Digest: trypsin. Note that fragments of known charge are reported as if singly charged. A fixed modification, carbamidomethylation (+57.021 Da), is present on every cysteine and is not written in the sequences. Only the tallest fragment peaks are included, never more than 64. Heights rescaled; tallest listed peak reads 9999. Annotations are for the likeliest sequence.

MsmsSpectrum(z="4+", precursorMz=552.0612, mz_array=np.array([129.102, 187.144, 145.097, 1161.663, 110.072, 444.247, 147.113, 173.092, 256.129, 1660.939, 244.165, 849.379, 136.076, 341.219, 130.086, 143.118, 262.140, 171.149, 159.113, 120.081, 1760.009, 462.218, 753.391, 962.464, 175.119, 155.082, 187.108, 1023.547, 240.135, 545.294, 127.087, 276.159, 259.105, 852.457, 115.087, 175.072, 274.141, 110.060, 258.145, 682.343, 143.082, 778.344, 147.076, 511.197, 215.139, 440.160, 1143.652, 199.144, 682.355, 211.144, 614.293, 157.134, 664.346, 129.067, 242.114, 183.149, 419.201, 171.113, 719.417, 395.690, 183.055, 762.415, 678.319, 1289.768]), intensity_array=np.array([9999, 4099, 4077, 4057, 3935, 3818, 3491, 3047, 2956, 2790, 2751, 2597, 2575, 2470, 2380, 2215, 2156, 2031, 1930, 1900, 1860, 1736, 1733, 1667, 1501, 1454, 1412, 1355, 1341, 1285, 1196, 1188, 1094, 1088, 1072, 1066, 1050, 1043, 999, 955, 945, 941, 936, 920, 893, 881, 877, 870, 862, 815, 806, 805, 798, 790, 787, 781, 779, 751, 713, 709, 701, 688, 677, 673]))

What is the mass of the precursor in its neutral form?
Applying (m/z − 1.00728) × 4 yields 2204.216 Da.

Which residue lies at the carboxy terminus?
K, that is, lysine.

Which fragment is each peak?
129.102: y(1)-H2O; 145.097: a(2); 1161.663: y(11); 110.072: immonium H; 444.247: y(4); 147.113: y(1); 173.092: b(2); 256.129: int(SSV-H2O); 1660.939: b(17); 130.086: y(1)-NH3; 1760.009: y(17); 753.391: y(7); 155.082: b(2)-H2O; 545.294: b(6); 276.159: y(2); 259.105: int(SNG); 852.457: y(8); 274.141: int(SSV); 258.145: y(2)-H2O; 1143.652: y(11)-H2O; 682.355: y(6); 664.346: y(6)-H2O; 242.114: b(3)-H2O; 1289.768: y(12)

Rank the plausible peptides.
ATSSVVSNGLKPLVVAHTPAEK
Certainty: very strong

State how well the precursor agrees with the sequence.
Error -0.4 ppm vs. calculated m/z 552.0614.

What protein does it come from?
Cytochrome b-c1 complex subunit Rieske, mitochondrial (LOC118273531, A0A650AV40, Spodoptera frugiperda), residues 16 to 37 (not unique: other genes encoding it, 1).